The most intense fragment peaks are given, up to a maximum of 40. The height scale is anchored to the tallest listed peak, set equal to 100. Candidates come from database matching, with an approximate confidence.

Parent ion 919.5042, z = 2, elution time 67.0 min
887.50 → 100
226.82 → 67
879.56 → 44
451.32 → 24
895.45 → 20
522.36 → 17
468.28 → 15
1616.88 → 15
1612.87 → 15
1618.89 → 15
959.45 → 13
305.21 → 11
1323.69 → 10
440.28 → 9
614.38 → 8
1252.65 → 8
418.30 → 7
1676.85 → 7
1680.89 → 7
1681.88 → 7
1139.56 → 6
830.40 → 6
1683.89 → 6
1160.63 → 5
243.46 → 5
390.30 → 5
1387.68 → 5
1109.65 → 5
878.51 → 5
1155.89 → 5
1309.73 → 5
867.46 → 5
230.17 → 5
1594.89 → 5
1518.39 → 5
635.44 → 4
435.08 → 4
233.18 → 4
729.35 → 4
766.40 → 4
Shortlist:
#1 [TMTpro]-YM[Oxidation]NTEPFLAK[TMTpro] - near certain
Mods: a TMTpro tag on the N-terminus, oxidation on M2 and a TMTpro tag on K10; Mass error: -0.1 ppm; Bonds covered: 7 of 9; From protein: Isocitrate dehydrogenase [NADP] (icdA, Q6MH39); Position in protein: 389-398; Organism: Bdellovibrio bacteriovorus; Residues the ladder does not order: M2-N3, P6-F7
Annotation:
y1 +K[TMTpro]: 451.32
y2 +A: 522.36
y3 +L: 635.44
y5 +PF: 879.56
y5^2: 440.28
y7 +TE: 1109.65
b1 +[TMTpro]-Y: 468.28
b3 +M[Oxidation]N: 729.35
b4 +T: 830.40
b5 +E: 959.45
b9: 1387.68
b4-CH4SO: 766.40
b5-CH4SO: 895.45
b7-CH4SO: 1139.56
b8-CH4SO: 1252.65
b9-CH4SO: 1323.69
precursor-CH4SO^2: 887.50
tag ion: 305.21

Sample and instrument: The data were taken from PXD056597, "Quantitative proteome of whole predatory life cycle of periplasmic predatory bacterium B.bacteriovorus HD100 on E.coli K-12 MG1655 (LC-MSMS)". Organism of origin: Bdellovibrio bacteriovorus HD100. Digestion: trypsin. Run on Orbitrap Fusion Lumos.